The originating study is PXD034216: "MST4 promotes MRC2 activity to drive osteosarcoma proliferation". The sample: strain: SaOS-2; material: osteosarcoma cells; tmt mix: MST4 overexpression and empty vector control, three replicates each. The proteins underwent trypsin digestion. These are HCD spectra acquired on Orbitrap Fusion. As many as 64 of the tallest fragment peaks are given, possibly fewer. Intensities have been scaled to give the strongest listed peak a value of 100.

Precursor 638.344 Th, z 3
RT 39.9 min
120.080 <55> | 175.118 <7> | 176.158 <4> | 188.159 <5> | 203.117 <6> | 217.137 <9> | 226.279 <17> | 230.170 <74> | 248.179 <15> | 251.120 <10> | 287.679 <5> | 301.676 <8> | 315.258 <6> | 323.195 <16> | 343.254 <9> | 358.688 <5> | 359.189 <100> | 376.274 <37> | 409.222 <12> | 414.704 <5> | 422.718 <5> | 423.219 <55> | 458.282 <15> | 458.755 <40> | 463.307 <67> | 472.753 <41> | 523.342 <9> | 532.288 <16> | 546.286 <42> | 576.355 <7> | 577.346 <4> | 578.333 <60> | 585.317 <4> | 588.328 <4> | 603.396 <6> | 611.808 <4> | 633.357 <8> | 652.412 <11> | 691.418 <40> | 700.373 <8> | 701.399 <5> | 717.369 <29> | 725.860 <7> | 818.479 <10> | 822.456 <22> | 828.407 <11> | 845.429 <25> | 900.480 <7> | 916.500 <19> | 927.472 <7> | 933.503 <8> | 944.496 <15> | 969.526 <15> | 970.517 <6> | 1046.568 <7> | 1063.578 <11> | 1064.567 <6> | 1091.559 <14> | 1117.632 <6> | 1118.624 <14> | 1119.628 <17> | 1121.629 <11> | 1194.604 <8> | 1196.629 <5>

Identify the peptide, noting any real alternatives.
(+229.16)-RSEDQVFMIDSK(+229.16) (firm)

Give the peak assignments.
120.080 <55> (imm. F) | 175.118 <7> (?) | 176.158 <4> (?) | 188.159 <5> (?) | 203.117 <6> (?) | 217.137 <9> (?) | 226.279 <17> (?) | 230.170 <74> (intact tag) | 248.179 <15> (?) | 251.120 <10> (?) | 287.679 <5> (?) | 301.676 <8> (b3^2) | 315.258 <6> (?) | 323.195 <16> (?) | 343.254 <9> (?) | 358.688 <5> (?) | 359.189 <100> (b4^2) | 376.274 <37> (y1) | 409.222 <12> (?) | 414.704 <5> (b5-17^2) | 422.718 <5> (?) | 423.219 <55> (b5^2) | 458.282 <15> (?) | 458.755 <40> (?) | 463.307 <67> (y2) | 472.753 <41> (b6^2) | 523.342 <9> (?) | 532.288 <16> (?) | 546.286 <42> (b7^2) | 576.355 <7> (?) | 577.346 <4> (?) | 578.333 <60> (y3) | 585.317 <4> (b3-17) | 588.328 <4> (?) | 603.396 <6> (?) | 611.808 <4> (b8^2) | 633.357 <8> (?) | 652.412 <11> (?) | 691.418 <40> (y4) | 700.373 <8> (?) | 701.399 <5> (?) | 717.369 <29> (b4) | 725.860 <7> (b10^2) | 818.479 <10> (?) | 822.456 <22> (y5) | 828.407 <11> (b5-17) | 845.429 <25> (b5) | 900.480 <7> (?) | 916.500 <19> (a6) | 927.472 <7> (b6-17) | 933.503 <8> (?) | 944.496 <15> (b6) | 969.526 <15> (y6) | 970.517 <6> (?) | 1046.568 <7> (?) | 1063.578 <11> (?) | 1064.567 <6> (?) | 1091.559 <14> (b7) | 1117.632 <6> (?) | 1118.624 <14> (?) | 1119.628 <17> (?) | 1121.629 <11> (?) | 1194.604 <8> (?) | 1196.629 <5> (?)